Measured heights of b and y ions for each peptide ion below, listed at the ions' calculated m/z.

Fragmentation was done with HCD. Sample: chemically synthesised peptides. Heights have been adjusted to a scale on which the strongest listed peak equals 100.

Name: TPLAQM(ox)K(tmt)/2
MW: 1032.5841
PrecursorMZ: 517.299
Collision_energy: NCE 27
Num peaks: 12
199.108 26 b2
312.192 58 b3
361.707 18 y4++
376.276 38 y1
383.229 57 b4
418.249 41 y5++
466.775 100 y6++
511.287 31 b5
523.311 52 y2
651.370 58 y3
722.407 83 y4
835.491 26 y5

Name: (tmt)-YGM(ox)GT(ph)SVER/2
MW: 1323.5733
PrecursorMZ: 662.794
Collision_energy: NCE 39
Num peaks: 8
175.119 100 y1
304.162 14 y2
393.234 27 b1
403.230 7 y3
450.255 12 b2
490.262 36 y4
597.290 6 b3
654.312 3 b4

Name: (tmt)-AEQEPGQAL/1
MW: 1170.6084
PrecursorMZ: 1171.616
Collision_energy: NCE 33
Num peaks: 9
301.207 10 b1
430.250 22 b2
485.272 17 y5
558.308 32 b3
687.351 100 b4
784.404 6 b5
841.425 7 b6
969.484 22 b7
1040.521 12 b8

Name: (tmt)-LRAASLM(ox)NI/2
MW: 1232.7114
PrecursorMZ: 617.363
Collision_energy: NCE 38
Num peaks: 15
132.102 19 y1
246.145 53 y2
321.218 10 b4++
343.254 10 b1
364.734 37 b5++
393.180 12 y3
421.276 76 b6++
494.794 100 b7++
499.355 10 b2
551.816 50 b8++
641.430 9 b4
728.462 25 b5
841.546 46 b6
988.581 12 b7
1102.624 3 b8

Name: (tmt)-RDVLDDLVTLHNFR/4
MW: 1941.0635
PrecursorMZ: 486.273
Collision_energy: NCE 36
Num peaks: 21
175.119 6 y1
251.153 8 b2++
287.148 21 y4++
322.187 5 y2
343.690 3 y5++
357.229 2 b4++
394.214 2 y6++
414.742 15 b5++
436.230 21 y3
472.256 100 b6++
501.298 1 b2
528.798 37 b7++
573.289 29 y4
578.332 15 b8++
628.856 6 b9++
686.373 10 y5
787.421 16 y6
828.478 1 b5
886.489 2 y7
943.505 7 b6
1056.589 5 b7

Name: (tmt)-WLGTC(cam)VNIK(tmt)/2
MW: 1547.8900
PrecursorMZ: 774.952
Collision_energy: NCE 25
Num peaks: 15
376.276 79 y1
416.250 84 b1
489.360 17 y2
529.334 81 b2
586.355 19 b3
603.403 29 y3
687.403 22 b4
847.433 22 b5
862.502 25 y5
946.502 29 b6
963.549 22 y6
1020.571 100 y7
1060.545 24 b7
1133.655 86 y8
1173.629 46 b8

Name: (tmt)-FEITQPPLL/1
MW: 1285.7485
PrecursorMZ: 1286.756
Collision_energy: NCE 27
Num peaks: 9
342.239 2 y3
377.239 2 b1
439.292 29 y4
506.281 7 b2
619.365 11 b3
720.413 15 b4
848.472 100 b5
945.524 7 b6
1155.661 5 b8

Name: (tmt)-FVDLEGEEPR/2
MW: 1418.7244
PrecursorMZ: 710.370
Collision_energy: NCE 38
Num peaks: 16
175.119 21 y1
272.172 100 y2
377.239 20 b1
401.214 6 y3
476.307 6 b2
587.278 9 y5
591.334 22 b3
704.418 5 b4
716.321 1 y6
829.405 9 y7
833.461 5 b5
890.482 4 b6
944.432 2 y8
1019.525 5 b7
1043.500 2 y9
1148.567 3 b8

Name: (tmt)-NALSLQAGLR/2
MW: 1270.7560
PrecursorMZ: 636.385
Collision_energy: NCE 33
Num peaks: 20
175.119 100 y1
288.203 4 y2
344.213 65 b1
345.224 15 y3
415.250 60 b2
416.262 22 y4
429.264 2 y8++
464.782 6 y9++
528.334 54 b3
544.320 13 y5
615.366 73 b4
657.404 16 y6
728.450 37 b5
744.436 43 y7
856.509 38 b6
857.520 46 y8
927.546 22 b7
928.557 51 y9
984.568 39 b8
1097.652 17 b9

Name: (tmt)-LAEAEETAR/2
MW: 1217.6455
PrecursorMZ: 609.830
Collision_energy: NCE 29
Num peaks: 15
175.119 68 y1
246.156 5 y2
343.254 59 b1
347.204 59 y3
414.291 20 b2
476.246 53 y4
543.334 52 b3
614.371 25 b4
676.326 51 y6
743.414 76 b5
805.369 23 y7
872.456 98 b6
876.406 100 y8
973.504 43 b7
1044.541 37 b8

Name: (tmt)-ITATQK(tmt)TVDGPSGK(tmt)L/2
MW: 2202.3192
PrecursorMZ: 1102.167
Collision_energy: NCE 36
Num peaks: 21
343.254 14 b1
444.302 12 b2
489.360 4 y2
515.339 9 b3
546.381 9 y3
616.387 9 b4
633.413 4 y4
708.927 21 b9++
730.466 12 y5
744.445 8 b5
787.488 100 y6
794.477 5 y11++
845.001 3 y12++
902.514 18 y7
931.043 8 y14++
1001.583 9 y8
1036.620 12 b14++
1202.751 5 b7
1301.819 7 b8
1416.846 50 b9
1459.888 4 y10

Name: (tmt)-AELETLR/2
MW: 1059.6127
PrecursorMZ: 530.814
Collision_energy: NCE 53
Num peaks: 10
175.119 92 y1
288.203 12 y2
301.207 33 b1
389.251 14 y3
430.250 100 b2
518.293 3 y4
543.334 37 b3
631.377 6 y5
672.377 24 b4
773.424 2 b5